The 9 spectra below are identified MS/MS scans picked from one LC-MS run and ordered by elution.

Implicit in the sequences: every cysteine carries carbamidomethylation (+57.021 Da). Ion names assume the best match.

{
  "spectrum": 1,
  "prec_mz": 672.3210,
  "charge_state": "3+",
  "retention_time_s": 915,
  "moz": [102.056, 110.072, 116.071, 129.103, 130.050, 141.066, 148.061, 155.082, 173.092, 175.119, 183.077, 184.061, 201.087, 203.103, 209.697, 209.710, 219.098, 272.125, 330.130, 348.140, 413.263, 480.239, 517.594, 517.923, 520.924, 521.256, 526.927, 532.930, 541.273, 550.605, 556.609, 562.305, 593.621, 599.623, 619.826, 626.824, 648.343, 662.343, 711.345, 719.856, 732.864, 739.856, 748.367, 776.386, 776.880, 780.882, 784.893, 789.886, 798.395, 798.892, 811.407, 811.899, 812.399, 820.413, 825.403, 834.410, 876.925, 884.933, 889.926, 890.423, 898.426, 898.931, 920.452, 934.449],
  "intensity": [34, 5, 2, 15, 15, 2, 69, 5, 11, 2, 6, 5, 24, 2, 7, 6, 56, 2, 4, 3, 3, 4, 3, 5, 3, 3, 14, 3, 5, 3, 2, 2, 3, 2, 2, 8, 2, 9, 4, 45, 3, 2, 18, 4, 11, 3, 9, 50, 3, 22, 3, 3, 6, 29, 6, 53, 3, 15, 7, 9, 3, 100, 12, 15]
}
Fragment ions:
  898.931 b16++
  148.061 y1+
  219.098 y2+
  834.410 b15++
  789.886 b14-H2O++
  719.856 b12++
  102.056 E immonium
  201.087 y2-H2O+
  798.892 b14++
  748.367 b13++
  130.050 y1-H2O+
  934.449 b17++
  173.092 internal TA
  890.423 b16-NH3++
  662.343 b11++
  626.824 b10++
  889.926 b16-H2O++
  825.403 b15-H2O++
  155.082 internal TA-H2O
  711.345 b12-NH3++
  330.130 y3-H2O+
  413.263 b3+
  348.140 y3+
  272.125 internal AEA
  739.856 b13-NH3++
  562.305 b9++
Matches:
1. KQRPREEQAEADGTAEAE [confident, 99%]
Molecular formula: C80H131N27O34
Calculated monoisotopic mass: 2013.9352 Da
Intensity explained: 73%

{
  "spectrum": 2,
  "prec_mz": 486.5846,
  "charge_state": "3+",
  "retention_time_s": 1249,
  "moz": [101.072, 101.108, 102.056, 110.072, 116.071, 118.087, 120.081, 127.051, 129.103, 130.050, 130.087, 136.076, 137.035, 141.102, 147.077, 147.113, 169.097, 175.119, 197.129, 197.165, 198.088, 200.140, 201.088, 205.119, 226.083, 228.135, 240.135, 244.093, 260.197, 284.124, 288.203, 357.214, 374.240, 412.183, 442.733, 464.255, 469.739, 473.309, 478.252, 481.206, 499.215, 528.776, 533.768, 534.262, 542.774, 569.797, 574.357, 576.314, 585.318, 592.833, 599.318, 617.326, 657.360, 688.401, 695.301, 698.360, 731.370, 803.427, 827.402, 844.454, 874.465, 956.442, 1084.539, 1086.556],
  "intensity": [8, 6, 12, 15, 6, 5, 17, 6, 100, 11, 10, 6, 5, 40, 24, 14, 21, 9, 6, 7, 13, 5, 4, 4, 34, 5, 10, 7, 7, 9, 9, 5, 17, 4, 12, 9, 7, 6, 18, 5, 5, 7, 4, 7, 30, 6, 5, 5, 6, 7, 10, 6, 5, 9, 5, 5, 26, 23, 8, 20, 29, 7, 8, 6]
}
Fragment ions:
  542.774 b10++
  147.077 y2+
  478.252 b9++
  102.056 E immonium
  442.733 b8++
  240.135 b2-H2O+
  599.318 b11++
  1084.539 b10+
  101.072 Q immonium
  534.262 b10-NH3++
  244.093 y3-NH3+
  469.739 b9-NH3++
  101.108 a1+
  533.768 b10-H2O++
Matches:
1. KEEAARAQAELNGA [fairly confident, 90%]
Molecular formula: C59H100N20O23
Calculated monoisotopic mass: 1456.7270 Da
Intensity explained: 21%

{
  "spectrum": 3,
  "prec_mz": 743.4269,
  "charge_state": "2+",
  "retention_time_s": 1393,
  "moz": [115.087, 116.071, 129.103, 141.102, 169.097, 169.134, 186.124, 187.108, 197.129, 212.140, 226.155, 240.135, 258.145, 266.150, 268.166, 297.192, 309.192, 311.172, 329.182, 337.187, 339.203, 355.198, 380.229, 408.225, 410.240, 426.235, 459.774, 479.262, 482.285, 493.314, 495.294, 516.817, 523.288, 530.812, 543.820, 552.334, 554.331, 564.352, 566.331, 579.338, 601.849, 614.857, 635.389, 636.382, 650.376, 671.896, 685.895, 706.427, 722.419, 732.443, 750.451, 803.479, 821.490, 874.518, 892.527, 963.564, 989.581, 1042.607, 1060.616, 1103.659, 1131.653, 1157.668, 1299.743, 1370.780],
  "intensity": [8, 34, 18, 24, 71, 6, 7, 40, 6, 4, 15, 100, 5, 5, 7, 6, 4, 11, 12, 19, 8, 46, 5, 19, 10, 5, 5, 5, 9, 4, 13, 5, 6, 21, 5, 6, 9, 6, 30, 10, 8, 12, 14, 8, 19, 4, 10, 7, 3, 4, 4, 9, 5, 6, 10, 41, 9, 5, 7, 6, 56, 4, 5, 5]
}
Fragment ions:
  240.135 b2-H2O+
  169.097 y2-H2O+
  1131.653 b12+
  355.198 y4+
  963.564 b10+
  187.108 y2+
  116.071 y1+
  566.331 b12++
  530.812 b11++
  408.225 b4-H2O+
  337.187 y4-H2O+
  650.376 b14++
  226.155 internal PK
  614.857 b13++
  329.182 b3+
  311.172 b3-H2O+
  579.338 y13++
  685.895 b15++
  410.240 internal PVAAA
  892.527 b9+
  803.479 b8-H2O+
  482.285 b10++
  554.331 b5+
  339.203 internal PVAA
  268.166 internal PVA
  1060.616 b11+
  1103.659 a12+
  523.288 y6+
  197.129 internal PV
  297.192 internal APK
  169.134 internal PV-CO
  874.518 b9-H2O+
  564.352 internal PKPVAA
  266.150 internal PAP
  1299.743 b14+
  1370.780 b15+
  258.145 b2+
  821.490 b8+
  426.235 b4+
  1042.607 b11-H2O+
  1157.668 y13+
  750.451 b7+
  493.314 internal PKPVA
  732.443 b7-H2O+
Matches:
1. KEAPKPVAAAPAPAAP [confident, 99%]
Molecular formula: C68H112N18O19
Calculated monoisotopic mass: 1484.8351 Da
Intensity explained: 82%

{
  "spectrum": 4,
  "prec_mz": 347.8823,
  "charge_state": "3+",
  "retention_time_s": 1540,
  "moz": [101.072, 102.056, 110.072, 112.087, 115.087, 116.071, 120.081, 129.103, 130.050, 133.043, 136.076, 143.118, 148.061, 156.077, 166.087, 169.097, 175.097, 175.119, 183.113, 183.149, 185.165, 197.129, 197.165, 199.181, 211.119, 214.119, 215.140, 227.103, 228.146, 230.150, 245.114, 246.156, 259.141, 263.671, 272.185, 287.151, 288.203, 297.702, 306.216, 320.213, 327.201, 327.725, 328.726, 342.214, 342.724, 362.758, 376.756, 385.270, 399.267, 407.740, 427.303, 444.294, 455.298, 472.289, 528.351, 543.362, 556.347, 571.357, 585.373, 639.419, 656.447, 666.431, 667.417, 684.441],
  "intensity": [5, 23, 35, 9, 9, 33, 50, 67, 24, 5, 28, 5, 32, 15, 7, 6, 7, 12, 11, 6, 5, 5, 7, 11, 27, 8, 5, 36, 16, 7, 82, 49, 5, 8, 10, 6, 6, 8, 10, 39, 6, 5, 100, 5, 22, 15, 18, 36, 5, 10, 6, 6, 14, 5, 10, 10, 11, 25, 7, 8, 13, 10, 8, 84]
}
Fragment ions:
  684.441 b7+
  245.114 y2+
  227.103 y2-H2O+
  148.061 y1+
  571.357 b6+
  130.050 y1-H2O+
  102.056 E immonium
  342.724 b7++
  656.447 a7+
  666.431 b7-H2O+
  543.362 a6+
  667.417 b7-NH3+
  214.119 internal GGV
  230.150 b2+
  327.201 internal GGVL
  444.294 a5+
  472.289 b5+
  399.267 b8++
  342.214 internal KGGV
Matches:
1. KTKGGVLLPE [confident, 99%]
Molecular formula: C47H84N12O14
Calculated monoisotopic mass: 1040.6230 Da
Intensity explained: 35%

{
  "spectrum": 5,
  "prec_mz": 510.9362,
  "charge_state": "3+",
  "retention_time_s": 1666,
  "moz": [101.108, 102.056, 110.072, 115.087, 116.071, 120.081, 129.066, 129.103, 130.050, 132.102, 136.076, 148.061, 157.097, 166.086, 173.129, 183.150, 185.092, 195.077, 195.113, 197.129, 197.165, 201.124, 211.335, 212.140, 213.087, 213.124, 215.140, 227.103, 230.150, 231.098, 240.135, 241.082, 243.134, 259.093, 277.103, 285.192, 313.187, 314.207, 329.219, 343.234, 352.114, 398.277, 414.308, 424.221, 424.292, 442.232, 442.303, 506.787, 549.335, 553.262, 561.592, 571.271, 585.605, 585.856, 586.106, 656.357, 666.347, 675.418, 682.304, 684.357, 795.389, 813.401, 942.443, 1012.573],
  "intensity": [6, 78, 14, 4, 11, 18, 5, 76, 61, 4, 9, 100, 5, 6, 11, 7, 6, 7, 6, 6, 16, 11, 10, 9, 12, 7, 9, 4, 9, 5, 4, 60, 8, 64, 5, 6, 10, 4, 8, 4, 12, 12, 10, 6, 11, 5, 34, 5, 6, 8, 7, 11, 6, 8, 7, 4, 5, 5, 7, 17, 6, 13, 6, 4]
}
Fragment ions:
  148.061 y1+
  102.056 E immonium
  259.093 y2-H2O+
  130.050 y1-H2O+
  442.303 b4+
  684.357 internal PSKEEI
  424.292 b4-H2O+
  571.271 internal PSKEE
  313.187 internal PSK
  414.308 a4+
  230.150 b2+
  212.140 b2-H2O+
  329.219 b3+
  213.124 b2-NH3+
  101.108 a1+
  506.787 b9++
  277.103 y2+
  442.232 internal PSKE
  314.207 internal TVL
  1012.573 b9+
Matches:
1. KTVLPSKEEIEEE [confident, 99%]
Molecular formula: C66H111N15O26
Calculated monoisotopic mass: 1529.7825 Da
Intensity explained: 50%

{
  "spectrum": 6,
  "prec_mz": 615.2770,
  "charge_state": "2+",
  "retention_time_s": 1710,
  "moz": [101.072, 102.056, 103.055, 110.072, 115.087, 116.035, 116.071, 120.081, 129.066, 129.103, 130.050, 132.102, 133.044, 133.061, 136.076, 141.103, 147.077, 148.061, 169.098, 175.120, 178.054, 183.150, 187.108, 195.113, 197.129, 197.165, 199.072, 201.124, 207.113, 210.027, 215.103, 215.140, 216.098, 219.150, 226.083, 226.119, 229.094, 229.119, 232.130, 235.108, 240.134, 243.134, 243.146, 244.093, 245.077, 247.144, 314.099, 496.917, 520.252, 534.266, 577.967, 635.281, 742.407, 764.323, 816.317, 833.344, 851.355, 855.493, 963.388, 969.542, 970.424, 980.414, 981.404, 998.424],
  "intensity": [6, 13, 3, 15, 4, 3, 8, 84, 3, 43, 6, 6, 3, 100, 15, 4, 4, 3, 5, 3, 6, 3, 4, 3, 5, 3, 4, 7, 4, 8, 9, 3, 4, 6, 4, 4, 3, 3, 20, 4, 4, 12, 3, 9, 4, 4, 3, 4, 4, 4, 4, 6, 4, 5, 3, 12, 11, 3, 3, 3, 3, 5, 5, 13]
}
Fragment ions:
  133.061 y1+
  120.081 F immonium
  232.130 y2+
  136.076 Y immonium
  998.424 b8+
  102.056 E immonium
  833.344 b7-H2O+
  851.355 b7+
  215.103 y2-NH3+
  635.281 b5+
  219.150 internal FV-CO
  981.404 b8-NH3+
  980.414 b8-H2O+
  764.323 b6+
  235.108 internal SF
  520.252 b4+
  226.119 b2-NH3+
  207.113 internal SF-CO
  245.077 internal DE
  247.144 internal FV
  970.424 a8+
  229.094 internal NN
  116.035 y1-NH3+
  243.146 b2+
Matches:
1. KNNYDESFVN [confident, 99%]
Molecular formula: C53H76N14O20
Calculated monoisotopic mass: 1228.5360 Da
Intensity explained: 60%

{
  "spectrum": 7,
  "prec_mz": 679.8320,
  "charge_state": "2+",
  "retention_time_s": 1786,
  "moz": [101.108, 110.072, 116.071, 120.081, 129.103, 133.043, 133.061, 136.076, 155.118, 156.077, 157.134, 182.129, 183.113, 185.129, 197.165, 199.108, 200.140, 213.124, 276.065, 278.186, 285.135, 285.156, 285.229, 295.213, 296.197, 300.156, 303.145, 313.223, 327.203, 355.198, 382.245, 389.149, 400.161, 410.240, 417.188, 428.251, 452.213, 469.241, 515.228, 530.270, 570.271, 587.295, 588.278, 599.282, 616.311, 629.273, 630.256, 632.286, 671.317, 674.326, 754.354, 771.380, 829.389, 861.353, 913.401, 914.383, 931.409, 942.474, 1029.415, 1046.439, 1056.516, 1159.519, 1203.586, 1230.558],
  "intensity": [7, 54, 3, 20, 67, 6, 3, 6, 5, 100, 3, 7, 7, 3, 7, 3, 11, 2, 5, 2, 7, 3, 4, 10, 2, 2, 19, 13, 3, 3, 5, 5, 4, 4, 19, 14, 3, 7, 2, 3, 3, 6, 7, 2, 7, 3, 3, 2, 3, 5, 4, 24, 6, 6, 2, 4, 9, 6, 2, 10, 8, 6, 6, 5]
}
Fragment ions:
  156.077 y1+
  110.072 H immonium
  771.380 y7+
  120.081 F immonium
  417.188 y3+
  303.145 y2+
  428.251 b4+
  313.223 b3+
  200.140 b2+
  295.213 b3-H2O+
  1046.439 y9+
  931.409 y8+
  1056.516 b10+
  182.129 b2-H2O+
  101.108 a1+
  588.278 b5+
  183.113 b2-NH3+
  469.241 internal PSGIN
  616.311 internal PSGINF
  285.135 y2-H2O+
  942.474 b9+
  1203.586 b11+
  829.389 b8+
  587.295 y5+
  133.043 C(cam) immonium
  1159.519 y10+
  276.065 internal DC
  389.149 internal IDC
  1230.558 y11+
  674.326 y6+
  914.383 y8-NH3+
  285.229 a3+
  400.161 y3-NH3+
  410.240 b4-H2O+
  754.354 b7-H2O+
  157.134 internal AI-CO
  185.129 internal AI
  355.198 internal PSGI
  671.317 p-NH3++
  570.271 b5-H2O+
  530.270 y4+
  285.156 internal GIN
  913.401 y8-H2O+
  296.197 b3-NH3+
  300.156 internal AID
  1029.415 y9-NH3+
Matches:
1. KAIDCPSGINFH [confident, 99%]
Molecular formula: C59H91N17O18S
Calculated monoisotopic mass: 1357.6449 Da
Intensity explained: 78%

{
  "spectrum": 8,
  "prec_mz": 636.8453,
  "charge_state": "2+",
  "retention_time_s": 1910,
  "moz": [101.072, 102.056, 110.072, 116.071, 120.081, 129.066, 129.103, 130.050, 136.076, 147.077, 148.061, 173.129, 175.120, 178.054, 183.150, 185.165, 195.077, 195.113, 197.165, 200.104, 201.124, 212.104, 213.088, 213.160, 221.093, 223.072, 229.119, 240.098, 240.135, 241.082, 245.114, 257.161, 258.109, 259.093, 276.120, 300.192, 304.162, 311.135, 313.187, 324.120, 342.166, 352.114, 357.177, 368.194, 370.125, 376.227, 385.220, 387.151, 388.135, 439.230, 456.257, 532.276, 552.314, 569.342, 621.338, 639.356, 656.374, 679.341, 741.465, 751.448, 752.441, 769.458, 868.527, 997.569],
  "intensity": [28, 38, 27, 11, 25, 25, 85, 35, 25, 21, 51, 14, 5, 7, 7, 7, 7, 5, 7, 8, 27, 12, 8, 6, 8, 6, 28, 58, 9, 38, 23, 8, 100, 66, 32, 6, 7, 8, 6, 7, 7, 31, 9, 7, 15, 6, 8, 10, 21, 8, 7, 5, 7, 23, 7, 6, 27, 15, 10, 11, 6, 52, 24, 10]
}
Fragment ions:
  258.109 y2-H2O+
  259.093 y2-NH3+
  769.458 b7+
  148.061 y1+
  102.056 E immonium
  130.050 y1-H2O+
  276.120 y2+
  101.072 Q immonium
  229.119 internal VE
  656.374 b6+
  201.124 internal LS
  868.527 b8+
  569.342 b5+
  388.135 y3-NH3+
  173.129 internal LS-CO
  751.448 b7-H2O+
  997.569 b9+
  387.151 y3-H2O+
  741.465 a7+
  357.177 internal VEQ
  240.135 b2-NH3+
  385.220 b3+
  439.230 b4-NH3+
  200.104 internal QA
  257.161 b2+
  456.257 b4+
  185.165 internal IV-CO
  552.314 b5-NH3+
  368.194 b3-NH3+
  313.187 internal QAL
  300.192 internal SIV
  376.227 b7-H2O++
  213.160 internal IV
Matches:
1. KQQALSIVEQE [confident, 99%]
Molecular formula: C54H93N15O20
Calculated monoisotopic mass: 1271.6721 Da
Intensity explained: 57%

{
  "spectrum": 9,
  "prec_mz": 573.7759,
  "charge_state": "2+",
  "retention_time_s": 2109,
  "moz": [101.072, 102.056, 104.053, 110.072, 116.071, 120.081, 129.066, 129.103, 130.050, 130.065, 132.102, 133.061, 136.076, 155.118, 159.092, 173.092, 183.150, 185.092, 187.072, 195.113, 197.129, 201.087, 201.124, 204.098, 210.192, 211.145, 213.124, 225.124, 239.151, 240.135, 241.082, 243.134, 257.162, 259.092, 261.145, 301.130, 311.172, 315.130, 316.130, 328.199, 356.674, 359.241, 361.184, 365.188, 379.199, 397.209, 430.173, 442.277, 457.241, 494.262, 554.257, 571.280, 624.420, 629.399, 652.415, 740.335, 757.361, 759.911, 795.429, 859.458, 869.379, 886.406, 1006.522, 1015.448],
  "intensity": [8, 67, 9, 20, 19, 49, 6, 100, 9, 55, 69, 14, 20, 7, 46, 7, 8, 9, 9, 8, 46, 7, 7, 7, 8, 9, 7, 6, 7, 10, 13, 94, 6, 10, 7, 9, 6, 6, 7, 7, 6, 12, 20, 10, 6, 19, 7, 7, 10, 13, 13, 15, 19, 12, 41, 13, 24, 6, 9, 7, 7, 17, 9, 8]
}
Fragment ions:
  243.134 y2-H2O+
  132.102 y1+
  102.056 E immonium
  159.092 W immonium
  757.361 b6+
  886.406 b7+
  571.280 b5+
  740.335 b6-NH3+
  554.257 b5-NH3+
  457.241 b4+
  240.135 b2-NH3+
  101.072 Q immonium
  1015.448 b8+
  239.151 b2-H2O+
  328.199 b3+
  261.145 y2+
  430.173 internal ENW
  869.379 b7-NH3+
  315.130 internal AEN
  257.162 b2+
  311.172 b3-NH3+
Matches:
1. KQAENWEEL [confident, 99%]
Molecular formula: C50H75N13O18
Calculated monoisotopic mass: 1145.5353 Da
Intensity explained: 40%

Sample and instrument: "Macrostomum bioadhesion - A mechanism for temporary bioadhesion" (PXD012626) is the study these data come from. The origin of the sample is Macrostomum lignano. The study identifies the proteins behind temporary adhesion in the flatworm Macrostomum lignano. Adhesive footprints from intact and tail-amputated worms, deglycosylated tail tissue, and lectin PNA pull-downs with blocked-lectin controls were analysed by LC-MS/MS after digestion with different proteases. Conditions of this sample: strain: DV1; material: tail tissue; extract: deglycosylated. The digest was prepared with Lys-N. Note that the data were acquired on Q Exactive with HCD fragmentation.